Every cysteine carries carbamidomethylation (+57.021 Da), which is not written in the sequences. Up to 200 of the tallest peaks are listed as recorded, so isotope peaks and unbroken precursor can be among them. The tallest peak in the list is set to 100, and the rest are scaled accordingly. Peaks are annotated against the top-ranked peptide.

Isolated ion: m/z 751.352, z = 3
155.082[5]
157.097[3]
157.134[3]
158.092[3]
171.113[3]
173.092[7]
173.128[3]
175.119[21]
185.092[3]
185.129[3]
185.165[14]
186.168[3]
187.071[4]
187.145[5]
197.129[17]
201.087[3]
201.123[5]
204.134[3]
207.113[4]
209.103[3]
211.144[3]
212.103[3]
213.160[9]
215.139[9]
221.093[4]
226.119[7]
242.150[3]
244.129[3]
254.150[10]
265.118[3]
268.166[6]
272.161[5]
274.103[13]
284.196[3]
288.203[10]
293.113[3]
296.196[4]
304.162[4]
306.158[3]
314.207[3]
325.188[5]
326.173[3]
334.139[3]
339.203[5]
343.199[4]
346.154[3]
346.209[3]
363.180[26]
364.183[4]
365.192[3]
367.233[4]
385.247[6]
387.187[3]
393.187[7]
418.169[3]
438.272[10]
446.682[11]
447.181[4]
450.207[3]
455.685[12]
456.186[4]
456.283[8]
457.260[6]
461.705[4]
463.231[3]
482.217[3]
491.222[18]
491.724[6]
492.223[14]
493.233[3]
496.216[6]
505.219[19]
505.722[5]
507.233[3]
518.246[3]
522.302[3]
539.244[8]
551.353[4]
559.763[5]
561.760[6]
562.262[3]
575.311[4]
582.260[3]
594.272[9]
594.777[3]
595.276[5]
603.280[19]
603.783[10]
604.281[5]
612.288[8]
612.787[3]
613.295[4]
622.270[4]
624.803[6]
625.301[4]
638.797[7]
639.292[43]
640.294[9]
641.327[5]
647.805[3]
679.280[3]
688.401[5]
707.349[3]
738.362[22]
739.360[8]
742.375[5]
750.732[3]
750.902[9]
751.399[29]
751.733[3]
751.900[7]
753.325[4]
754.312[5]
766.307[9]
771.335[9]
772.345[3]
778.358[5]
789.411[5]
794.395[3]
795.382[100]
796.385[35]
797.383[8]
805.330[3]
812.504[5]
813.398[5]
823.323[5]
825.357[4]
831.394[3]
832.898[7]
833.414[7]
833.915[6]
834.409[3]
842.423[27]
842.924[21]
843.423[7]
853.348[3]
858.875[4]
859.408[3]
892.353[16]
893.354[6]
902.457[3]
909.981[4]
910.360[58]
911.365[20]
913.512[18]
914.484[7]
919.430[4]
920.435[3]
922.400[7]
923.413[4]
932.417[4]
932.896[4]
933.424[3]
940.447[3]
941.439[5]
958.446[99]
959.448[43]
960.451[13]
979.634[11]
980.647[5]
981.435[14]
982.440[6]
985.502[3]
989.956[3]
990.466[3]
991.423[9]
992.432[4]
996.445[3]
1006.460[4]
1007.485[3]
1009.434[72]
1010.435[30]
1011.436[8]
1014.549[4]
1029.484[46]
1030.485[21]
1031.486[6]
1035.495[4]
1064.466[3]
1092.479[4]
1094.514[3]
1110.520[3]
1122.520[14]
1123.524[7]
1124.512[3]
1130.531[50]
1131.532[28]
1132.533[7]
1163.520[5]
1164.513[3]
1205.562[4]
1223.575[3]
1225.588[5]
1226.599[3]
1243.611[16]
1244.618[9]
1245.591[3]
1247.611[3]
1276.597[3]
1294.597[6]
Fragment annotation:
y1	175.119
y2	306.158
y3	363.180
y5	639.292
y6	738.362
y7	795.382
y8	958.446
y9	1029.484
y10	1130.531
y11	1243.611
b2	185.092
b4	393.187
b5	450.207
b6	507.233
b9	766.307
b10	853.348
b11	910.360
b11²⁺	455.685
b12	1009.434
b12²⁺	505.219
b13	1122.520
b13²⁺	561.760
b14	1223.575
b14²⁺	612.288
b15	1294.597
b15²⁺	647.805
y1-NH3	158.092
y3-NH3	346.154
y5-NH3	622.270
y7-NH3	778.358
y8-H2O	940.447
y11-H2O	1225.588
y20-H2O²⁺	989.956
b10-H2O²⁺	418.169
b11-H2O	892.353
b11-H2O²⁺	446.682
b12-H2O	991.423
b12-H2O²⁺	496.216
b14-H2O	1205.562
b14-H2O²⁺	603.280
b15-H2O	1276.597
b15-H2O²⁺	638.797
a2	157.097
a4	365.192
a12	981.435
int TA-H2O	155.082
int TA	173.092
int VL-CO	185.165
int EG	187.071
int LT-CO	187.145
int LT-H2O	197.129
int AH	209.103
int VL	213.160
int LT	215.139
int YG	221.093
int SGV-H2O	226.119
int SGV	244.129
int VLT-H2O	296.196
int VLT	314.207
int FEG	334.139
int VLTA	385.247
int VL-CO 13C	186.168
y3 13C	364.183
b11-H2O²⁺ 13C	447.181
b11²⁺ 13C	456.186
b12²⁺ 13C	505.722
b13²⁺ 13C	562.262
b14-H2O²⁺ 13C	603.783
b14-H2O²⁺ 13C2	604.281
b14²⁺ 13C	612.787
y5 13C	640.294
y6 13C	739.360
y7 13C	796.385
y7 13C2	797.383
b11-H2O 13C	893.354
b11 13C	911.365
y8 13C	959.448
y8 13C2	960.451
a12 13C	982.440
y20-H2O²⁺ 13C	990.466
b12-H2O 13C	992.432
b12 13C	1010.435
b12 13C2	1011.436
y9 13C	1030.485
y9 13C2	1031.486
b13 13C	1123.524
y10 13C	1131.532
y10 13C2	1132.533
y11-H2O 13C	1226.599
y11 13C	1244.618
Proposed sequence: SPAHGGSGDSGVLTAYGVFEGMR
Reliability: confident, 99%
Formula: C96H146N28O33S
Monoisotopic mass: 2251.0328 Da
Protein match: Valine dehydrogenase (ValDH) (vdh, Q0RUC9)
Location: 136-158
Organism: Frankia alni

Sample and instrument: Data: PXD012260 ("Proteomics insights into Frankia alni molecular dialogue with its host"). Sample organism: Frankia alni ACN14a. Experimental condition: strain: ACN14a. Digested with trypsin. The data come from Q Exactive.